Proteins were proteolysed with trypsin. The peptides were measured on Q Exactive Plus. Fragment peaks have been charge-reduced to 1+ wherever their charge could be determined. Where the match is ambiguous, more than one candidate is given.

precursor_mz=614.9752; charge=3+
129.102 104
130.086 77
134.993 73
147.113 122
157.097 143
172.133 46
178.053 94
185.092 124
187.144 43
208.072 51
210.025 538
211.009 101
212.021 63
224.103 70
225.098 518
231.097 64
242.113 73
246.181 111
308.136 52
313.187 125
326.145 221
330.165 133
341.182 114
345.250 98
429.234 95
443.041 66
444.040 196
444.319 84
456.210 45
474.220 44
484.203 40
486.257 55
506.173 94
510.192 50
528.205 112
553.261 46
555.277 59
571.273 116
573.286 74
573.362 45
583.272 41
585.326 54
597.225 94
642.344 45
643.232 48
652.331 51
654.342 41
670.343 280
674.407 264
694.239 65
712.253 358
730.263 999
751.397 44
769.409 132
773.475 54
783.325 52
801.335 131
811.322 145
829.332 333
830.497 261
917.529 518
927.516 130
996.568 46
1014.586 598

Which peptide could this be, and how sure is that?
SHTSDSDVPSGVTEVVVK
Reliability: high
Other contenders: none

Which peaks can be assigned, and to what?
730.26 b7; 1014.59 y10; 225.10 b2; 917.53 y9; 712.25 b7-H2O; 829.33 b8; 674.41 y6; 830.50 y8; 326.15 b3; 811.32 b8-H2O; 157.10 internal-GV; 330.17 internal-VTE; 801.34 a8; 185.09 internal-PS; 147.11 y1; 571.27 internal-PSGVTE; 341.18 internal-VPSG; 528.21 b5; 246.18 y2; 129.10 y1-H2O; 345.25 y3; 429.23 internal-VTEV; 597.23 b6-H2O; 444.32 y4; 130.09 y1-NH3; 242.11 internal-PSG; 224.10 internal-PSG-H2O; 231.10 internal-TE; 773.48 y7; 308.14 b3-H2O; 510.19 b5-H2O; 996.57 y10-H2O; 573.36 y5

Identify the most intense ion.
At m/z 730.263: b7, corresponding to the first 7 residues (SHTSDSD), charge 1+.

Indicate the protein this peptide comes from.
Clusterin (CLU, P10909), residues 391 to 408.